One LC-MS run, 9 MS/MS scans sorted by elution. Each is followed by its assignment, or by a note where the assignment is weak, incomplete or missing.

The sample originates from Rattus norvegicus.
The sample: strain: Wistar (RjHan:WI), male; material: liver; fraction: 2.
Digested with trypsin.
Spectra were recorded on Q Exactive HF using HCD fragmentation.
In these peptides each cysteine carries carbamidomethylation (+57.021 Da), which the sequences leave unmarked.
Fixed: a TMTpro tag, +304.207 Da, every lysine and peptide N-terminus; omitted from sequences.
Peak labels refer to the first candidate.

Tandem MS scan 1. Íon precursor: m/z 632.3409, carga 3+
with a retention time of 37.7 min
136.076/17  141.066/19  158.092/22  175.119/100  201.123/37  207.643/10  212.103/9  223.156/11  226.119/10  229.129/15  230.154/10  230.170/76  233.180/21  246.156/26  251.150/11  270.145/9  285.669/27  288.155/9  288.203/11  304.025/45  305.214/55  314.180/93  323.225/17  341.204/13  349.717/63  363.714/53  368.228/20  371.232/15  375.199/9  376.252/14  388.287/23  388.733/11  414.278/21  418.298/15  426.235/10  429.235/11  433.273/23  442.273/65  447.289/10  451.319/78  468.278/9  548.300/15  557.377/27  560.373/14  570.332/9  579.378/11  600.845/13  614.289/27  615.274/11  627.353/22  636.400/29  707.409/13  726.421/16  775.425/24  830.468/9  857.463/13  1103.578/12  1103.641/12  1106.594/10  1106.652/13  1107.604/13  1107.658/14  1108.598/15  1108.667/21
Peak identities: no ion series assigned
Top candidate: no reliable match
Neutral mass: 1894.001 Da

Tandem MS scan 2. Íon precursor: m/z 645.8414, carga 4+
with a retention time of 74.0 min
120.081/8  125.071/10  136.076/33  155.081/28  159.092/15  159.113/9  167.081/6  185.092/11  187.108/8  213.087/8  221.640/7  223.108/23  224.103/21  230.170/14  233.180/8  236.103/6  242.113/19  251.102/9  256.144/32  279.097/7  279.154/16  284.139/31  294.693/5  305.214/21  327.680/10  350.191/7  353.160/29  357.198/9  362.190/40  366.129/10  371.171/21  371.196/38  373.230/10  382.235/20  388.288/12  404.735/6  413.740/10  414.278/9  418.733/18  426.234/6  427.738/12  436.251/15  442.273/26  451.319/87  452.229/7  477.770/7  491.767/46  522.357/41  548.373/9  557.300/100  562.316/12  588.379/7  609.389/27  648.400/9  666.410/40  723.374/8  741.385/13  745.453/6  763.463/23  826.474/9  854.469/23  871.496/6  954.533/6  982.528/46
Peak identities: 136.076 [immonium Y] | 155.081 [internal-PG] | 159.092 [immonium W] | 159.113 [internal-SV-CO] | 167.081 [internal-PS-H2O] | 185.092 [internal-PS] | 187.108 [internal-SV] | 213.087 [internal-DP] | 221.640 [b1^2] | 223.108 [internal-SY-CO] | 224.103 [internal-PGS-H2O] | 242.113 [internal-PGS] | 251.102 [internal-SY] | 256.144 [internal-PW-CO] | 279.097 [internal-YD] | 279.154 [b2^2] | 284.139 [internal-PW] | 305.214 [cleaved tag] | 327.680 [b3^2] | 353.160 [internal-PWS-H2O] | 362.190 [b4-H2O^2] | 366.129 [internal-SYD] | 371.171 [internal-PWS] | 371.196 [b4^2] | 373.230 [y5-H2O^2] | 382.235 [y5^2] | 414.278 [a1] | 418.733 [b5-H2O^2] | 426.234 [internal-PSLQ] | 427.738 [b5^2] | 442.273 [b1] | 451.319 [y1] | 491.767 [b6^2] | 522.357 [y2] | 557.300 [b2] | 609.389 [y3] | 648.400 [y4-H2O] | 666.410 [y4] | 723.374 [b4-H2O] | 741.385 [b4] | 745.453 [y5-H2O] | 763.463 [y5] | 826.474 [a5] | 854.469 [b5] | 954.533 [a6] | 982.528 [b6]
Top candidate: HDPSLQPWSVSYDPGSAK as its M+1 isotope (confidence 0.99)
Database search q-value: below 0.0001
Neutral mass: 2579.336 Da (M+1 peak)
Order taken from the database: P7-D13

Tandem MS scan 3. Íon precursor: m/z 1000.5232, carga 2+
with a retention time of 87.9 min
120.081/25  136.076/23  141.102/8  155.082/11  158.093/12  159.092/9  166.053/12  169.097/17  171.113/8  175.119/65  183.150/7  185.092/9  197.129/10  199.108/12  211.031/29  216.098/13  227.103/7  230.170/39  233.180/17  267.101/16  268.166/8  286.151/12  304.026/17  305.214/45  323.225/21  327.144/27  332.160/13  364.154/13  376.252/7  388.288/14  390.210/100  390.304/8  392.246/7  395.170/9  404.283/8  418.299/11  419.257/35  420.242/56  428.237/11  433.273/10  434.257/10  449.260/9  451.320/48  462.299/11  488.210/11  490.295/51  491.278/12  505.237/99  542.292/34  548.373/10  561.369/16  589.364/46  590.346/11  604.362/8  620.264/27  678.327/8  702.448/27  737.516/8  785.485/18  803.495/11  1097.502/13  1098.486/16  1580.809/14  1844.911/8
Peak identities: 120.081 [immonium F] | 136.076 [immonium Y] | 141.102 [internal-PA-CO] | 158.093 [y1-NH3] | 169.097 [internal-PA] | 171.113 [internal-AV] | 175.119 [y1] | 197.129 [internal-VP] | 216.098 [internal-SQ] | 268.166 [internal-VPA] | 286.151 [y2-NH3] | 305.214 [cleaved tag] | 332.160 [internal-PAY] | 390.210 [y3] | 419.257 [b1] | 462.299 [a2] | 488.210 [y4-NH3] | 490.295 [b2] | 505.237 [y4] | 561.369 [a3] | 589.364 [b3] | 620.264 [y5] | 702.448 [b4] | 785.485 [b5-H2O] | 803.495 [b5] | 1098.486 [y9]
Top candidate: NAVITVPAYFN(deam)DSQR (confidence 0.99)
Mass error: -0.8 ppm
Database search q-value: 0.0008
Neutral mass: 1999.032 Da
Order taken from the database: P7-F10, S13-Q14

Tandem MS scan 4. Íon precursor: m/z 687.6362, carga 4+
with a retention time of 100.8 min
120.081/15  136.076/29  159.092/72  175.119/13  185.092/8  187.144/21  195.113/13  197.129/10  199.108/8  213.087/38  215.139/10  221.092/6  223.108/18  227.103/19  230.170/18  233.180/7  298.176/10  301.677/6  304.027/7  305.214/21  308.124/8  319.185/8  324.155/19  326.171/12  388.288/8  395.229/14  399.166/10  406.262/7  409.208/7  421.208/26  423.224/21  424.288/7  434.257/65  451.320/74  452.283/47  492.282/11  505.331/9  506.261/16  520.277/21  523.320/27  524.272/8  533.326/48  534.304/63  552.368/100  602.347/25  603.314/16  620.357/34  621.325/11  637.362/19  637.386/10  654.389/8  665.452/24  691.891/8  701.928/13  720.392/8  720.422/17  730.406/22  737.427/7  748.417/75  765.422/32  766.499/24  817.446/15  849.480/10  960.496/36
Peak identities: 159.092 [immonium W] | 185.092 [internal-PD-CO] | 187.144 [internal-TL-CO] | 195.113 [internal-PP] | 197.129 [internal-TL-H2O] | 199.108 [internal-TP] | 213.087 [internal-PD] | 215.139 [internal-TL] | 227.103 [internal-PE] | 305.214 [cleaved tag] | 324.155 [internal-PPE] | 326.171 [internal-PEV] | 399.166 [internal-PDW] | 406.262 [a1] | 421.208 [internal-PPPE] | 423.224 [internal-PPEV] | 434.257 [b1] | 451.320 [y1] | 505.331 [a2] | 520.277 [internal-PPPEV] | 524.272 [internal-PPEVT] | 533.326 [b2] | 552.368 [y2] | 602.347 [b3-H2O] | 620.357 [b3] | 621.325 [internal-PPPEVT] | 665.452 [y3] | 701.928 [y10^2] | 720.422 [a4] | 730.406 [b4-H2O] | 748.417 [b4] | 766.499 [y4] | 960.496 [b6]
Top candidate: EVSQPDWTPPPEVTLTLTK as its M+1 isotope (confidence 0.99)
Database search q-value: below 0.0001
Neutral mass: 2746.516 Da (M+1 peak)
Order taken from the database: P5-D6, W7-P9, P10-L15

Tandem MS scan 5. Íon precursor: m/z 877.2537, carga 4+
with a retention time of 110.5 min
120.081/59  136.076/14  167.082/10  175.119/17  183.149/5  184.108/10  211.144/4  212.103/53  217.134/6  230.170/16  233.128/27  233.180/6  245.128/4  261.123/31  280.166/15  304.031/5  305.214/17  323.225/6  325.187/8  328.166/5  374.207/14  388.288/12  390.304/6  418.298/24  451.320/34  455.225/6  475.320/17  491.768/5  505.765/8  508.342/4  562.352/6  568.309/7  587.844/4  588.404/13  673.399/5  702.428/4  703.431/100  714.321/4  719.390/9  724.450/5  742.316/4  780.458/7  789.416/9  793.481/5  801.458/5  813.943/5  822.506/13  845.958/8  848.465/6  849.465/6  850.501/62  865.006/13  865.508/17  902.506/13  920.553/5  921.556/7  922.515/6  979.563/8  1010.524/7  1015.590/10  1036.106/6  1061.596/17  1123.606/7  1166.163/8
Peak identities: 120.081 [immonium F] | 136.076 [immonium Y] | 175.119 [y1] | 183.149 [internal-LP-CO] | 184.108 [internal-PN-CO] | 211.144 [internal-LP] | 212.103 [internal-PN] | 217.134 [internal-FP-CO] | 233.128 [internal-PY-CO] | 245.128 [internal-FP] | 261.123 [internal-PY] | 305.214 [cleaved tag] | 325.187 [internal-PNL] | 374.207 [internal-LPY] | 390.304 [a1] | 418.298 [b1] | 475.320 [b2] | 588.404 [b3] | 673.399 [y6] | 703.431 [b4] | 724.450 [y10^2] | 801.458 [y7] | 822.506 [a5] | 850.501 [b5] | 865.006 [y13^2] | 865.508 [y13^2+i] | 902.506 [y8] | 922.515 [y14^2] | 1015.590 [y9] | 1061.596 [b7]
Top candidate: LGLDFPNLPYLIDGSHKITQSNAILR as its M+2 isotope (confidence 0.99)
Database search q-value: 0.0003
Neutral mass: 3504.986 Da (M+2 peak)
Order taken from the database: P6-N7, L8-I12, G14-H16, S21-L25

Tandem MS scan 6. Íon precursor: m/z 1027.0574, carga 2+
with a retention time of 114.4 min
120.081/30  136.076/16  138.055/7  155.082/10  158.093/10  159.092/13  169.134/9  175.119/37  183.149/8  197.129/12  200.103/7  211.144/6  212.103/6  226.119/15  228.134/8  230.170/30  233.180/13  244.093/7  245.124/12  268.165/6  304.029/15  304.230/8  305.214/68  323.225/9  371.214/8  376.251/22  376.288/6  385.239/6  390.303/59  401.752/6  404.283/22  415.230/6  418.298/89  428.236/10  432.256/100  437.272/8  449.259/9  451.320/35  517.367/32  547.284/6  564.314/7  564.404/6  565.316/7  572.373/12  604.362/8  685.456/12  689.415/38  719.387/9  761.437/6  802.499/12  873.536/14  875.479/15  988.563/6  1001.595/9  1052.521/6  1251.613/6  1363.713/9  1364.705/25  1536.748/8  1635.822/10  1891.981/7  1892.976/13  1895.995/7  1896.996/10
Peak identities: 120.081 [immonium F] | 158.093 [y1-NH3] | 175.119 [y1] | 200.103 [internal-AQ] | 228.134 [internal-VQ] | 244.093 [internal-QN(deam)] | 245.124 [y2-NH3] | 305.214 [cleaved tag] | 390.303 [a1] | 415.230 [y4-NH3] | 418.298 [b1] | 432.256 [y4] | 517.367 [b2] | 547.284 [y5] | 689.415 [b4] | 802.499 [b5] | 873.536 [b6] | 1001.595 [b7] | 1052.521 [y9] | 1251.613 [y11] | 1364.705 [y12] | 1536.748 [y14] | 1635.822 [y15]
Top candidate: IVGDLAQFMVQN(deam)GLSR (confidence 0.99)
Mass error: +0.2 ppm
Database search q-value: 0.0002
Neutral mass: 2052.100 Da
Order taken from the database: G3-D4, F8-Q11, G13-S15

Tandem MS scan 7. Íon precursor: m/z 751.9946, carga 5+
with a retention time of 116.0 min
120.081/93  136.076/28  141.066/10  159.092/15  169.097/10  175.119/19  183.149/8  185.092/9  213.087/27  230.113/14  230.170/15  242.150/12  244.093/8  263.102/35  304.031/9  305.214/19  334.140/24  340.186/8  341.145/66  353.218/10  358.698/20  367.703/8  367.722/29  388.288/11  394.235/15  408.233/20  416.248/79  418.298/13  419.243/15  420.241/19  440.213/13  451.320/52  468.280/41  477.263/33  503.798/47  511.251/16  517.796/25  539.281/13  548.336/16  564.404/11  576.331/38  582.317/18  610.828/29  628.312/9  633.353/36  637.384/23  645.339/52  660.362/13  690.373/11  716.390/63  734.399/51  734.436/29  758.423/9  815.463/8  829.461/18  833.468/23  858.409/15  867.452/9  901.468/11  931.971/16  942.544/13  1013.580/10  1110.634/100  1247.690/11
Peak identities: 120.081 [immonium F] | 169.097 [internal-PA] | 175.119 [y1] | 185.092 [internal-PD-CO] | 213.087 [internal-PD] | 242.150 [internal-IQ] | 244.093 [internal-DQ] | 263.102 [internal-FD] | 305.214 [cleaved tag] | 334.140 [internal-FDA] | 340.186 [internal-IPE] | 341.145 [internal-PDQ] | 353.218 [internal-PALA] | 419.243 [y3] | 420.241 [b1] | 440.213 [internal-PDQV] | 477.263 [b2] | 511.251 [internal-PDQVA] | 548.336 [a3] | 576.331 [b3] | 628.312 [y5-NH3] | 633.353 [b4] | 645.339 [y5] | 716.390 [b5-H2O] | 734.399 [b5] | 758.423 [y6] | 815.463 [b6-H2O] | 829.461 [y7] | 833.468 [b6] | 901.468 [y16-NH3^2] | 942.544 [y8] | 1013.580 [y9] | 1110.634 [y10] | 1247.690 [y11]
Top candidate: DGVGTVFDAFPDQVAIQLNDTHPALAIPELMR as its M+1 isotope (confidence 0.85); alternatively anything else (confidence 0.15)
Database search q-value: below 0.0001
Neutral mass: 3754.937 Da (M+1 peak)
Order taken from the database: F7-T21, P28-E29, L30-M31

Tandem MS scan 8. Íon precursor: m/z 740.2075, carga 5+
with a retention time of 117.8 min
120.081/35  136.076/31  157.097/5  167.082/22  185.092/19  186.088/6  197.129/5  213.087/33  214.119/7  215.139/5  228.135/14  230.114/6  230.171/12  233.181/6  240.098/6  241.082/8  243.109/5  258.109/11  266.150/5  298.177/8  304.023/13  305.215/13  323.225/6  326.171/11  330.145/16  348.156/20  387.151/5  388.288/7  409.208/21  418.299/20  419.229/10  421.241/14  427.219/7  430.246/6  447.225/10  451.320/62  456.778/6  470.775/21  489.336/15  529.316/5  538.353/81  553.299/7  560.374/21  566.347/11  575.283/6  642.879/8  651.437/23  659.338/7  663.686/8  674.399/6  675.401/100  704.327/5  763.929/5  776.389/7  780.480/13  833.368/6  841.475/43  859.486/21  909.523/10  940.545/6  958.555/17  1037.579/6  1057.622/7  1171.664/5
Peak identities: 120.081 [immonium F] | 136.076 [immonium Y] | 157.097 [internal-PS-CO] | 167.082 [internal-PS-H2O] | 185.092 [internal-PS] | 186.088 [internal-GQ] | 197.129 [internal-IT-H2O] | 213.087 [internal-DP] | 214.119 [internal-VN] | 215.139 [internal-IT] | 228.135 [internal-NL] | 230.114 [internal-QE-CO] | 240.098 [internal-QE-H2O] | 243.109 [internal-GQG] | 258.109 [internal-QE] | 298.177 [internal-LPS] | 305.215 [cleaved tag] | 326.171 [internal-PDI] | 330.145 [internal-PSY-H2O] | 348.156 [internal-PSY] | 387.151 [internal-QEE] | 418.299 [b1] | 427.219 [internal-PDIT] | 447.225 [internal-PSYV] | 451.320 [y1] | 489.336 [b2] | 538.353 [y2] | 560.374 [b3] | 575.283 [internal-PSYVQ] | 651.437 [y3] | 675.401 [b4] | 704.327 [internal-PSYVQE] | 780.480 [y4] | 841.475 [b6-H2O] | 859.486 [b6] | 909.523 [y5] | 940.545 [b7-H2O] | 958.555 [b7] | 1037.579 [y6] | 1057.622 [b8] | 1171.664 [b9]
Top candidate: LAADPSVVNLGQGFPDITLPSYVQEELSK as its M+1 isotope (confidence 0.99)
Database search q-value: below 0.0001
Neutral mass: 3696.001 Da (M+1 peak)
Order taken from the database: P5-S6, L10-V23

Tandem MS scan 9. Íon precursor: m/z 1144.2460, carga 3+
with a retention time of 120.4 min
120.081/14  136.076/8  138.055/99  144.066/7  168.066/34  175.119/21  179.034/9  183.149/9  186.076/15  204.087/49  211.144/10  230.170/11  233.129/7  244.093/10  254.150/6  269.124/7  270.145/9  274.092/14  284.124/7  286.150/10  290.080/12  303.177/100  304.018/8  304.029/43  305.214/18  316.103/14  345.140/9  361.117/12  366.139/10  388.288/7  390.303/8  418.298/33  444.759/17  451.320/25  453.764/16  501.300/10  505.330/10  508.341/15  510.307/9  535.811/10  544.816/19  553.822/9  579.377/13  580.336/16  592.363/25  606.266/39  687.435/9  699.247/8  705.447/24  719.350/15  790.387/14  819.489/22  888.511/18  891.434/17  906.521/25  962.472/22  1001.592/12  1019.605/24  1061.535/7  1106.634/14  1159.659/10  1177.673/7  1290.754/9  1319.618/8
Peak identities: 175.119 [y1] | 244.093 [internal-DQ] | 286.150 [y2-NH3] | 290.080 [internal-CE] | 303.177 [y2] | 305.214 [cleaved tag] | 345.140 [internal-TGAD] | 390.303 [a1] | 418.298 [b1] | 505.330 [b2] | 592.363 [b3] | 606.266 [y5] | 687.435 [b4-H2O] | 705.447 [b4] | 719.350 [y6] | 790.387 [y7] | 819.489 [b5] | 888.511 [b6-H2O] | 891.434 [y8] | 906.521 [b6] | 962.472 [y9] | 1001.592 [b7-H2O] | 1019.605 [b7] | 1061.535 [y10] | 1106.634 [b8] | 1159.659 [b9-H2O] | 1177.673 [b9] | 1290.754 [b10] | 1319.618 [y12]
Top candidate: ISSINSISALCESTGADVEEVATAIGMDQR as its M+2 isotope (confidence 0.90)
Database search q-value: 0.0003
Neutral mass: 3429.716 Da (M+2 peak)
Order taken from the database: C11-V18, G26-D28